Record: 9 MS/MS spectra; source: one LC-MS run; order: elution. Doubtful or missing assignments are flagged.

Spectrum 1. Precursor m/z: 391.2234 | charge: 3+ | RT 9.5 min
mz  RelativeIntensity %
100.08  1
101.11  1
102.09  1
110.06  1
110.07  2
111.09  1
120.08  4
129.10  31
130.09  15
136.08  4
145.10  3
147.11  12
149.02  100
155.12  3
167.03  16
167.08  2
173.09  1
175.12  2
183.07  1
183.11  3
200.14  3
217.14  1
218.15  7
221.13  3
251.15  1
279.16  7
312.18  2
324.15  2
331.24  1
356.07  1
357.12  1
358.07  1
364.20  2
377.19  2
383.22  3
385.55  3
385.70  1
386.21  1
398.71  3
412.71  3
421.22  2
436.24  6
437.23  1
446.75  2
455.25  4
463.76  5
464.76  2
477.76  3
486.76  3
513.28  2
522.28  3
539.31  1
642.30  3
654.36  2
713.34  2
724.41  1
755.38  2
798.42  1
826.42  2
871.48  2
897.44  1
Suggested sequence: KATFQH(cam)AIAK (75%)
Ion assignments: 101.11: a1, 110.07: H immonium, 120.08: F immonium, 129.10: y1-H2O, 130.09: y1-NH3, 147.11: y1, 183.11: b2-NH3, 200.14: b2, 218.15: y2, 331.24: y3, 377.19: b6-NH3^2+, 385.55: parent-NH3^3+, 385.70: b6^2+, 412.71: b7-NH3^2+, 421.22: b7^2+, 436.24: y7^2+, 477.76: b8^2+, 486.76: y8^2+, 513.28: b9^2+, 522.28: y9^2+, 724.41: y6, 871.48: y7

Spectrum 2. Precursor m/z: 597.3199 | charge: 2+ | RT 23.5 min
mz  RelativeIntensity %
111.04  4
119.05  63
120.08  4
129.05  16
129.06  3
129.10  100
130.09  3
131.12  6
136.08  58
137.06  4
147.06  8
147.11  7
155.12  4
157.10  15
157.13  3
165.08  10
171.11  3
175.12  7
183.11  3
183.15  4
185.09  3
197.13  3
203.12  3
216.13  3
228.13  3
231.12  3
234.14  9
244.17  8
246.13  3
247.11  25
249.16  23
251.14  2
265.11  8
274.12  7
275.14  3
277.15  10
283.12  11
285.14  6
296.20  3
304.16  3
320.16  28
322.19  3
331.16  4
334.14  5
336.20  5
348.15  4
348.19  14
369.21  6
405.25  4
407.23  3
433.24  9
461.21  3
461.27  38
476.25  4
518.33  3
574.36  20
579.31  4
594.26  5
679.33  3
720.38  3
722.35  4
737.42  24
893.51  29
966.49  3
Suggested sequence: KVMIKPYSPM (45%)
Ion assignments: 136.08: Y immonium, 247.11: y2, 334.14: y3, 594.26: y5, 722.35: y6, 966.49: y8

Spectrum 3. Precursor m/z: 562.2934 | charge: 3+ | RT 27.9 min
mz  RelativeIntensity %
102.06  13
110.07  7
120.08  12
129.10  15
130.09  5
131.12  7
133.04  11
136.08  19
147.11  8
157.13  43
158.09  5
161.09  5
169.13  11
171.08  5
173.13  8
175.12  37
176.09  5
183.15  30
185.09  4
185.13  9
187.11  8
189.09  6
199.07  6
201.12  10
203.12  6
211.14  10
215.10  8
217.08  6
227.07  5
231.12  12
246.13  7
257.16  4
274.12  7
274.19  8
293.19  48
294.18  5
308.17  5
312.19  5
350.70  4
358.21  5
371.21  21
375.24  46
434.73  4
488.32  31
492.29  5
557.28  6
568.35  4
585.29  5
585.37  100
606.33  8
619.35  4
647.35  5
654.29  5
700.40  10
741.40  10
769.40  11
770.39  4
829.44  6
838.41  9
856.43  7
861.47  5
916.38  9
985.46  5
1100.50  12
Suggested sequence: AILH(cam)NYSEDPITVR (65%); alternatively (cam)-AILHNYSEDPITVR (5%)
The site of the modification is ambiguous.
Ion assignments under the best match: 102.06: E immonium, 110.07: H immonium, 136.08: Y immonium, 157.13: a2, 158.09: y1-NH3, 173.13: int(TV-CO), 175.12: y1, 183.15: int(PI-CO), 185.13: b2, 189.09: int(SE-CO), 199.07: int(SE-H2O), 201.12: int(TV), 211.14: int(PI), 217.08: int(SE), 257.16: y2-NH3, 274.19: y2, 293.19: y5^2+, 308.17: int(LH(cam)), 312.19: int(PIT), 350.70: y6^2+, 358.21: y3-NH3, 375.24: y3, 488.32: y4, 492.29: b4, 568.35: y5-NH3, 585.37: y5, 606.33: b5, 700.40: y6, 741.40: a6, 769.40: b6, 829.44: y7, 838.41: b7-H2O, 856.43: b7, 985.46: b8, 1100.50: b9

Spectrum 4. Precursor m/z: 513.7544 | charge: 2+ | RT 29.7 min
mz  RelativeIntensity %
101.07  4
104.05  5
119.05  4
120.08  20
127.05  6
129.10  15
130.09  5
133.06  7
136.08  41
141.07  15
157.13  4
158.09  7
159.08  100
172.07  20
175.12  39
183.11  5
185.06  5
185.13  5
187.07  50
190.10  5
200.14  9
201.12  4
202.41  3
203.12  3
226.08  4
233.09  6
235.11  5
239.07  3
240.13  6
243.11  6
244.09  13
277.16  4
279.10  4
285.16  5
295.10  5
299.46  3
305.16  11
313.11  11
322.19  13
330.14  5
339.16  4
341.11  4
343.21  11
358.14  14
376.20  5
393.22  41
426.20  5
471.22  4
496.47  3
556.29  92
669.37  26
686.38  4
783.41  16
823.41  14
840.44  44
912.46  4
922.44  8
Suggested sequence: DAGNIYAFR (99%)
Ion assignments: 120.08: F immonium, 136.08: Y immonium, 158.09: y1-NH3, 159.08: a2, 172.07: int(GN), 175.12: y1, 187.07: b2, 226.08: b3-H2O, 235.11: int(YA), 243.11: int(AGN), 244.09: b3, 277.16: int(IY), 285.16: int(GNI), 305.16: y2-NH3, 322.19: y2, 330.14: a4, 341.11: b4-NH3, 358.14: b4, 376.20: y3-NH3, 393.22: y3, 471.22: b5, 556.29: y4, 669.37: y5, 783.41: y6, 823.41: y7-NH3, 840.44: y7

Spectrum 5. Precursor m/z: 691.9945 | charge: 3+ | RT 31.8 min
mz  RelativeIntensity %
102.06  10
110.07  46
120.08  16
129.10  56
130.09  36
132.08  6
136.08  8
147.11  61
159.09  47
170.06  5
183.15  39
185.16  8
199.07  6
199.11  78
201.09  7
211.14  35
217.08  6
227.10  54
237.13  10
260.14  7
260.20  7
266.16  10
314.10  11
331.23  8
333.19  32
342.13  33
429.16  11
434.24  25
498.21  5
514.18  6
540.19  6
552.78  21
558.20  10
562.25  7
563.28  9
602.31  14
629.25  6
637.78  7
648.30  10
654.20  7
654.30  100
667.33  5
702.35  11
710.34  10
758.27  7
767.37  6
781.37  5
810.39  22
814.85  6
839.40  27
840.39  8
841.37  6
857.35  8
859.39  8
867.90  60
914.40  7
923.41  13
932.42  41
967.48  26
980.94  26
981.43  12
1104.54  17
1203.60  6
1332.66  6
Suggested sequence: LPEDSEAEVHKEFETWK (99%)
Ion assignments: 102.06: E immonium, 110.07: H immonium, 120.08: F immonium, 129.10: y1-H2O, 130.09: y1-NH3, 147.11: y1, 159.09: W immonium, 183.15: a2, 199.07: int(SE-H2O), 199.11: int(PE-CO), 201.09: int(EA), 211.14: b2, 217.08: int(SE), 227.10: int(PE), 237.13: int(VH), 266.16: int(HK), 333.19: y2, 342.13: int(PED), 429.16: int(PEDS), 434.24: y3, 552.78: y8^2+, 558.20: int(PEDSE), 563.28: y4, 602.31: y9^2+, 654.30: y16^3+, 702.35: y11^2+, 710.34: y5, 810.39: y13^2+, 839.40: y6, 859.39: y14-NH3^2+, 867.90: y14^2+, 923.41: y15-H2O^2+, 932.42: y15^2+, 967.48: y7, 980.94: y16^2+, 1104.54: y8, 1203.60: y9, 1332.66: y10

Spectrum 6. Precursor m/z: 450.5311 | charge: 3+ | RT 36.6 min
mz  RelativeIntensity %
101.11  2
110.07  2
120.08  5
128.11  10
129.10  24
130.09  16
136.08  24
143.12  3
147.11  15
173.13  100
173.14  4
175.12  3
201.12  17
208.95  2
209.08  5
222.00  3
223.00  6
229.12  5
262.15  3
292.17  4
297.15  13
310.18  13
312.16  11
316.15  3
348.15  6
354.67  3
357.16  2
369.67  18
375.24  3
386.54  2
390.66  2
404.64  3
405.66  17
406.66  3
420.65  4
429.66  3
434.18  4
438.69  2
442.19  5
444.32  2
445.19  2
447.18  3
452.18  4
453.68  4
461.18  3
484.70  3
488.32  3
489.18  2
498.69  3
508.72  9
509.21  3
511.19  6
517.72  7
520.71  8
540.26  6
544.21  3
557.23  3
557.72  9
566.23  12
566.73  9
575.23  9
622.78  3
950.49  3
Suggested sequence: SIDLLDDTEYK, carrying a calcium ion in place of two protons (+37.947 Da) at an undetermined site (90%)
Ion assignments: 101.11: K immonium, 129.10: y1-H2O, 130.09: y1-NH3, 136.08: Y immonium, 147.11: y1, 173.13: a2, 201.12: b2, 229.12: int(ID), 310.18: y2, 316.15: b3, 404.64: y6^2+, 452.18: y7-H2O^2+, 461.18: y7^2+, 508.72: y8-H2O^2+, 509.21: y8-NH3^2+, 517.72: y8^2+, 540.26: y4, 566.23: y9-H2O^2+, 566.73: y9-NH3^2+, 575.23: y9^2+, 622.78: y10-H2O^2+

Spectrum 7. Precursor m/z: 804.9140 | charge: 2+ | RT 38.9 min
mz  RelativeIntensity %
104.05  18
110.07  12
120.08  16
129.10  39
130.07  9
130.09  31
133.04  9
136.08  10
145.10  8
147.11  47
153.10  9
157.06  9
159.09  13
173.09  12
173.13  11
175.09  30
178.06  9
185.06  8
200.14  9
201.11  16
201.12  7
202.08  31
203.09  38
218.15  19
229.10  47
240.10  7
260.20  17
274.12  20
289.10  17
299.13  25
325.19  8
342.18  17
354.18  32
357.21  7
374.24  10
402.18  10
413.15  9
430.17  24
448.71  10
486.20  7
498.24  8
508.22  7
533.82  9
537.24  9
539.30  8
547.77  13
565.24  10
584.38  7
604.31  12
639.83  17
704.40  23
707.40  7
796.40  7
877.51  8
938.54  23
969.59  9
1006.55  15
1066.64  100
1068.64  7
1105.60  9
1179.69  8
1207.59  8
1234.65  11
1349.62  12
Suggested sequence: unknown

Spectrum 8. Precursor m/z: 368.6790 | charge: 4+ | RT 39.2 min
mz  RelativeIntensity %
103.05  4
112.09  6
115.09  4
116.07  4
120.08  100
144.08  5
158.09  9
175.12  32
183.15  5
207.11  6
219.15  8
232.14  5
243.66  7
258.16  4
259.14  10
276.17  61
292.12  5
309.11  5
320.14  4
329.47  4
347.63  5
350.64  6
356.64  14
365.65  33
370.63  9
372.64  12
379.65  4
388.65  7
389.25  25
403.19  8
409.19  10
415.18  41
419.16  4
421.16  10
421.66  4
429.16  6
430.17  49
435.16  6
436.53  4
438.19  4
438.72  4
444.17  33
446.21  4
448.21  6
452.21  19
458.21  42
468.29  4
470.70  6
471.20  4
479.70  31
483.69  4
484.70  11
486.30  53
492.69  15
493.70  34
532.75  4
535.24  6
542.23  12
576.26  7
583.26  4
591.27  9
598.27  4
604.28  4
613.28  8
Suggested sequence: VFSMSPGLEPLTR and a calcium ion in place of two protons (+37.947 Da), position not fixed by the fragments (40%)
Ion assignments: 112.09: R-NH3 immonium, 120.08: F immonium, 158.09: y1-NH3, 175.12: y1, 219.15: a2, 243.66: y4^2+, 258.16: y2-H2O, 259.14: y2-NH3, 276.17: y2, 389.25: y3, 468.29: y4-H2O, 486.30: y4, 604.28: y11-H2O^2+, 613.28: y11^2+

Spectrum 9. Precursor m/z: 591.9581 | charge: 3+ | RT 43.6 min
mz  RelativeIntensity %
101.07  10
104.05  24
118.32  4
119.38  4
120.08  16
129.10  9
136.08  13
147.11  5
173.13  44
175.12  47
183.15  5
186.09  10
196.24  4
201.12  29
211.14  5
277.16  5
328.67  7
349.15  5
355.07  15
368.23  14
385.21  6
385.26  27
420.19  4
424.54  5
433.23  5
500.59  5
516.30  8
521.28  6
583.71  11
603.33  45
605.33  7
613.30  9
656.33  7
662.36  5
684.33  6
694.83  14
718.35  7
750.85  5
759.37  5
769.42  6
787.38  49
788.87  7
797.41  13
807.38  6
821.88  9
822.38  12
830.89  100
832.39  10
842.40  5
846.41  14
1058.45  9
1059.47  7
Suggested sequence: none found

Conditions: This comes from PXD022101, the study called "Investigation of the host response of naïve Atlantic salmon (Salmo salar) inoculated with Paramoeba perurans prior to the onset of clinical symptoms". Source species: Salmo salar. Recorded for this sample: material: blood serum. Digestion: trypsin. The spectra come from Q Exactive, and fragmentation was by HCD.